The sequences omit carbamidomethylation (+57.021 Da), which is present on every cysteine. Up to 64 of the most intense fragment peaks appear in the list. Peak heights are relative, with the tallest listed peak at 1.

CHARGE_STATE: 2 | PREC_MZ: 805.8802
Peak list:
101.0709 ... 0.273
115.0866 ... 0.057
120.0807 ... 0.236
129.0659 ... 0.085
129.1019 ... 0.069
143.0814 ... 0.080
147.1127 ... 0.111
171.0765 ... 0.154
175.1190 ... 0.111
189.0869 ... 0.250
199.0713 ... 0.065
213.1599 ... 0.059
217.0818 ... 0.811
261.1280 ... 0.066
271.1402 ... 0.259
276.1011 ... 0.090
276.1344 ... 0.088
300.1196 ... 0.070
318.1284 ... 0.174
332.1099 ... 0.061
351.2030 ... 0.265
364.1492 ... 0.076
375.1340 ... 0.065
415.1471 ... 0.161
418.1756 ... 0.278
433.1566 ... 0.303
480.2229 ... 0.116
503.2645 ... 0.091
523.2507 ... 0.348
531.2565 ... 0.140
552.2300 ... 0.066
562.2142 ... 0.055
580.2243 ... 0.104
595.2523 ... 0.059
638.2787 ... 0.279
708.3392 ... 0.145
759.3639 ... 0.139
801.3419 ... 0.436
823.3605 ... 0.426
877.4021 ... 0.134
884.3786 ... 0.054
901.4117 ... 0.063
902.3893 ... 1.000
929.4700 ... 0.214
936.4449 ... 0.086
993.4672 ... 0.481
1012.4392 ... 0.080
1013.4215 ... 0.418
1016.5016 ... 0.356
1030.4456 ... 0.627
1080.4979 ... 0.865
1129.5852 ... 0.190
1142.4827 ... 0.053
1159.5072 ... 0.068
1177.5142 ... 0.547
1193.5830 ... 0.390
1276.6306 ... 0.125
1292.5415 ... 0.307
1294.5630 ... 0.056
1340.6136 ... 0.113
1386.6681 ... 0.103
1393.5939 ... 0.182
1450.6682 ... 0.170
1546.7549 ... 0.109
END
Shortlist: {"AAQM[Oxidation]LSGIDLDSAM[Oxidation]R": "99%"}
Molecular formula: C64H111N19O25S2
Calculated mass: 1609.7440 Da
Error: +1.2 ppm
Bond coverage: 11 of 14
Measured neutral mass: 1609.746 Da
Order taken from the database: S12-M14
Matched peaks: imm(Q) 101.0709; a2 115.0866; b2 143.0814; y1 175.1190; b3 271.1402; b4 418.1756; y4 480.2229; a5 503.2645; b5 531.2565; y5 595.2523; y6 708.3392; y7-CH4SO 759.3639; y7 823.3605; y9-CH4SO 929.4700; y8 936.4449; y9 993.4672; b10 1016.5016; y10 1080.4979; y11-CH4SO 1129.5852; y11 1193.5830; y12 1340.6136; y13-H2O 1450.6682

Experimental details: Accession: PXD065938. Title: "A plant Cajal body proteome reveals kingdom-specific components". The sample comes from Nicotiana benthamiana. The study isolates plant Cajal bodies from Nicotiana benthamiana leaves by fluorescence-activated nuclei and particle sorting of coilin-GFP-labelled particles and profiles them by label-free proteomics against nuclear input and negative-control samples. TurboID proximity labelling with Cajal body proteins as baits, against free TurboID, complements the isolated proteome. The deposited runs are search-engine peak list partitions, each pooling spectra from all samples of one experiment. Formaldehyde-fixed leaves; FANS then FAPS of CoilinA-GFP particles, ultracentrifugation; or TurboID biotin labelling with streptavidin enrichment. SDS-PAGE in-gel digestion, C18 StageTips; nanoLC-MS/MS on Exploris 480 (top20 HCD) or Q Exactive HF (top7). Digestion enzyme: trypsin. Fragments with a clear isotope pattern were recalculated as singly charged ions.